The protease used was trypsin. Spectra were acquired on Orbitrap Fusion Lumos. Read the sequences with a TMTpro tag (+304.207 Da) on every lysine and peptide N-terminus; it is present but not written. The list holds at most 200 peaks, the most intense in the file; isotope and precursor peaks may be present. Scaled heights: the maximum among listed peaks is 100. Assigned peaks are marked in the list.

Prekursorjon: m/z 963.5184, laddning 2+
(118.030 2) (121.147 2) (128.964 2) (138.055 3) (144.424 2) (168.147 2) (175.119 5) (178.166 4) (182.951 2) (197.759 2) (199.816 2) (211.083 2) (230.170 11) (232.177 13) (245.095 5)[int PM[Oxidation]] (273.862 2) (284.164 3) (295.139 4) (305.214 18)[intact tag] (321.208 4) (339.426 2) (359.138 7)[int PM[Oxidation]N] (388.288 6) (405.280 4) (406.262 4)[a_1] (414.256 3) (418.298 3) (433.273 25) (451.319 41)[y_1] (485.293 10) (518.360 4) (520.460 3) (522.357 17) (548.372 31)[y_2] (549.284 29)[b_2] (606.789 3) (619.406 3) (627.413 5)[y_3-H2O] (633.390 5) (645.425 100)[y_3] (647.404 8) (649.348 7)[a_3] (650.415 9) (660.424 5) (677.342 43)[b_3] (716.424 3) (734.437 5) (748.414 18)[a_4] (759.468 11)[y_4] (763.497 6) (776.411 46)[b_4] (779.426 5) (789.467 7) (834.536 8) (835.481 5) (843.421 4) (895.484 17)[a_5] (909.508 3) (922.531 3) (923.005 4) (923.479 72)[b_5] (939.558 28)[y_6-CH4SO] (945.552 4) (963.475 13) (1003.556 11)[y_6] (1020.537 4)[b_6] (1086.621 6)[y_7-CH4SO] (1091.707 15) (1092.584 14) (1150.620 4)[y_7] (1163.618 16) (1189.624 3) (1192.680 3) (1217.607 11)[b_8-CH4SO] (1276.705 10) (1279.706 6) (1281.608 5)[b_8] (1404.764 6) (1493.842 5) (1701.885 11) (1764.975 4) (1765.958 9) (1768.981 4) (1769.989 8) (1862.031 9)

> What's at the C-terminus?
The residue is lysine (K).

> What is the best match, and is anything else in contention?
EDQVFPM[Oxidation]NPPK
ID confidence: confident, 99%
Other contenders: nothing close